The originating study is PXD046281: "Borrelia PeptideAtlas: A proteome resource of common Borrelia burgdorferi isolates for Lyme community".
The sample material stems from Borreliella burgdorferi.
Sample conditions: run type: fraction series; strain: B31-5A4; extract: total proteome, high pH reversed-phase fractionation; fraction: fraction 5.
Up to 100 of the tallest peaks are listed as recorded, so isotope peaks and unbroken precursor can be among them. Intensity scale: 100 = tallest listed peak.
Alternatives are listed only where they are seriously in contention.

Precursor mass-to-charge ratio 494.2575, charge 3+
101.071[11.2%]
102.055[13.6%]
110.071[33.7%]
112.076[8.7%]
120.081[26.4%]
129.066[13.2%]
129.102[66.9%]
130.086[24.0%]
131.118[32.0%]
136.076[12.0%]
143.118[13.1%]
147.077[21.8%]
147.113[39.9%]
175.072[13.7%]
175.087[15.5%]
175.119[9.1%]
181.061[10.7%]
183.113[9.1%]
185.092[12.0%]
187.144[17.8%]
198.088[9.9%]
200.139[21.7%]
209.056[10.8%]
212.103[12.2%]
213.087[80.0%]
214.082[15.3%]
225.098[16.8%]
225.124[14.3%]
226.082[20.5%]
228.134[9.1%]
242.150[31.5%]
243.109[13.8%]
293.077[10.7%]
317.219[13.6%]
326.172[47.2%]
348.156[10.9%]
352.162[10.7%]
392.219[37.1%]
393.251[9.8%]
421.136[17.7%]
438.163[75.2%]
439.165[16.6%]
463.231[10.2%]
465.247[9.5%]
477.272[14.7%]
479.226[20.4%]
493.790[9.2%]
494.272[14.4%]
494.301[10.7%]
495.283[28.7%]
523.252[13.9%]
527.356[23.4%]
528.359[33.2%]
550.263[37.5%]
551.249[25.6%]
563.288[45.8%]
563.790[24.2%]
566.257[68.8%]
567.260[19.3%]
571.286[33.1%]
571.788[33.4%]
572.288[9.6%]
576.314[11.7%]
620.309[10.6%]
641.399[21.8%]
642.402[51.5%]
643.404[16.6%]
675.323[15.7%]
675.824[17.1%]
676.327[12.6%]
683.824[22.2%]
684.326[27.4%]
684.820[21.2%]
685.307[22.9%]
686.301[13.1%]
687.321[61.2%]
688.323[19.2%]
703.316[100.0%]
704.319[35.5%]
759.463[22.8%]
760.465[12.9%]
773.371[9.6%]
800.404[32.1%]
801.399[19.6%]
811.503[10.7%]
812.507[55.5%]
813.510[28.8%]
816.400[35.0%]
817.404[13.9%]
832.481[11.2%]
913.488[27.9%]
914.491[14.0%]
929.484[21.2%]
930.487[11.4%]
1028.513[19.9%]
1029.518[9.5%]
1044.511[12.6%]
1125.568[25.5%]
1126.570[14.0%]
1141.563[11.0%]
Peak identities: Q immonium 101.07 | H immonium 110.07 | y(1)-H2O 129.10 | y(1)-NH3 130.09 | y(1) 147.11 | b(2)-NH3 225.12 | b(2) 242.15 | int(PDL) 326.17 | y(3) 463.23 | y(4) 550.26 | b(5)-NH3 551.25 | y(9)++ 563.29 | y(9)++ isotope 563.79 | int(PDLIH) 576.31 | y(10)++ 620.31 | y(11)-NH3++ 675.82 | y(11)-NH3++ isotope 676.33 | y(5) 687.32 | y(5) isotope 688.32 | y(6) 800.40 | y(6) isotope 801.40 | y(7) 913.49 | y(7) isotope 914.49 | y(8) 1028.51 | y(8) isotope 1029.52 | y(9) 1125.57 | y(9) isotope 1126.57
Best hit: IQNPDLIHSNW[+15.9949]K (confident)
Mods: oxidation on W11; Elemental formula: C66H101N19O20; Precursor mass error: +2.5 ppm; Intensity explained: 31%; Backbone bonds with an ion: 9 of 11